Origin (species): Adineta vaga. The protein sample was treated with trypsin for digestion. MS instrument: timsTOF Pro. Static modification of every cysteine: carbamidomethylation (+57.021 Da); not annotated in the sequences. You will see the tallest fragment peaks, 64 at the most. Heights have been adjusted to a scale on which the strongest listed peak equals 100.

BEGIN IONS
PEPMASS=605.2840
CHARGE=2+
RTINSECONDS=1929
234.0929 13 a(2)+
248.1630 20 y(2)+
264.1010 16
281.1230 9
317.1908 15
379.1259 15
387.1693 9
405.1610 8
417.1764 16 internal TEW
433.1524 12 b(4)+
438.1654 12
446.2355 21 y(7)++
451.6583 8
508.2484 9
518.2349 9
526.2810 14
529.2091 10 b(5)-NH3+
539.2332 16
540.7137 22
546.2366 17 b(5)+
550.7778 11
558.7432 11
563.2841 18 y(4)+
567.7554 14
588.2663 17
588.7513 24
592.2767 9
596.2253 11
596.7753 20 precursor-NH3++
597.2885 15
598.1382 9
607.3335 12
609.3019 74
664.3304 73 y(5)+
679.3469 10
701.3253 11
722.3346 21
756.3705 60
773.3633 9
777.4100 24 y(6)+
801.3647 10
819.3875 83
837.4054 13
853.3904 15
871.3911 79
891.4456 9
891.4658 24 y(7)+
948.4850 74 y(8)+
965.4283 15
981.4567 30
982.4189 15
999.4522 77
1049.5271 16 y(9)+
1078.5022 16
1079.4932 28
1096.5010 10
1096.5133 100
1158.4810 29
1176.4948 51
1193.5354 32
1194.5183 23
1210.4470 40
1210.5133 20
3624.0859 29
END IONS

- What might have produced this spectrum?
  CTGNLTEWTK [0.99]

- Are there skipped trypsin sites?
  No missed cleavages.

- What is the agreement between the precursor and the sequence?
  The m/z calculates to 605.2821, so the error is +3.2 ppm.

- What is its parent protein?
  NAD(+) ADP-ribosyltransferase (EDS130_LOCUS4765, A0A813SSJ5, Adineta ricciae), residues 304 to 313 (other genes whose proteins hold it: 1).